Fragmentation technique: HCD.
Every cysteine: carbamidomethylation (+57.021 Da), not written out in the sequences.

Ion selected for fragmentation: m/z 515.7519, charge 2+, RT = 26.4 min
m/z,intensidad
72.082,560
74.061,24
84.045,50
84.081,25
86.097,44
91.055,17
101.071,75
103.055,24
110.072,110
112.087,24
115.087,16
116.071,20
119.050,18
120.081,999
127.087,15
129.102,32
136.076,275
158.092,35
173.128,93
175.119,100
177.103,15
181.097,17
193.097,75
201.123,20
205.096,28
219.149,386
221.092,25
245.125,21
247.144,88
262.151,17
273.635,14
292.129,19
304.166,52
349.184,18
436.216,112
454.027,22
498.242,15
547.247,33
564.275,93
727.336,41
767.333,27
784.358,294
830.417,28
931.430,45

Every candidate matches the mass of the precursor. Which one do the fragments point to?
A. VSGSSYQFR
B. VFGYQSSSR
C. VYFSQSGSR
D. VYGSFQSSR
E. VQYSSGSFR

Candidate B, VFGYQSSSR. b and y ions matched: 2 for A, 10 for B, 3 for C, 4 for D and 2 for E.

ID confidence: 0.99
Assigned peaks:
175.119,y1
262.151,y2
349.184,y3
436.216,y4
564.275,y5
727.336,y6
784.358,y7
931.430,y8
247.144,b2
304.166,b3
158.092,y1-NH3
245.125,y2-NH3
547.247,y5-NH3
273.635,y5-H2O++
767.333,y7-NH3
219.149,a2
177.103,int FG-CO
193.097,int GY-CO
205.096,int FG
221.092,int GY
292.129,int YQ
72.082,immonium V
84.045,immonium Q-NH3
101.071,immonium Q
112.087,immonium R-NH3
120.081,immonium F
136.076,immonium Y